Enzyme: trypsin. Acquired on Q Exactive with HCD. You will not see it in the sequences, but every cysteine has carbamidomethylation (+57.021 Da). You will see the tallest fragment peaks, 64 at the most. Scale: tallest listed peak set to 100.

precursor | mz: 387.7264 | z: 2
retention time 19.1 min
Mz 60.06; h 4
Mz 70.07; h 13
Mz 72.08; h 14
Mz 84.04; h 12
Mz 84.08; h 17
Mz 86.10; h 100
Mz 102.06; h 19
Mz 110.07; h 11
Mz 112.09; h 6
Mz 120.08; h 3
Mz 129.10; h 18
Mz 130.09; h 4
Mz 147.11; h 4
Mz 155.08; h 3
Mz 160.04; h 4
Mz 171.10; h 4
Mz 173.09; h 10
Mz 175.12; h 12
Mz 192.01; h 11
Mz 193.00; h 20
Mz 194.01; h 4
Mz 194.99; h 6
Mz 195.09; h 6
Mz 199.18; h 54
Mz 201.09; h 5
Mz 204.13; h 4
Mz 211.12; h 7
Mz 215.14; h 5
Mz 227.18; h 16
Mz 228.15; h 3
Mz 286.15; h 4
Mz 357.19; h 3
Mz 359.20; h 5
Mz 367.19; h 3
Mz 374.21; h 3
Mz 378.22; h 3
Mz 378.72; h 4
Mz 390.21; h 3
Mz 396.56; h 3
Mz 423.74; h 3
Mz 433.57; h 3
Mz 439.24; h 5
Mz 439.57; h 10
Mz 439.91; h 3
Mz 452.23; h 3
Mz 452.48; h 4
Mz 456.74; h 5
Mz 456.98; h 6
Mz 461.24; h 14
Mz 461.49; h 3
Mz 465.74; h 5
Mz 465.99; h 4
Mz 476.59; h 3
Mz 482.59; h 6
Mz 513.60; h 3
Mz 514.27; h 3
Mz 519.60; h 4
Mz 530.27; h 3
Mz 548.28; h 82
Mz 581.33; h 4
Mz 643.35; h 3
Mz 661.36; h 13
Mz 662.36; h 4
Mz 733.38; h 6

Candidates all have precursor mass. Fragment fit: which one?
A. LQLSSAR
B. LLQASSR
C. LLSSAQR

Candidate C: LLSSAQR.

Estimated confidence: confident, 99%
Explained peaks: 175.12 -> y1, 374.21 -> y3, 461.24 -> y4, 548.28 -> y5, 661.36 -> y6, 227.18 -> b2, 286.15 -> y2-17, 357.19 -> y3-17, 530.27 -> y5-18, 643.35 -> y6-18, 199.18 -> a2, 378.72 -> p-18^2, 84.04 -> immonium Q-17, 86.10 -> immonium L/I, 112.09 -> immonium R-17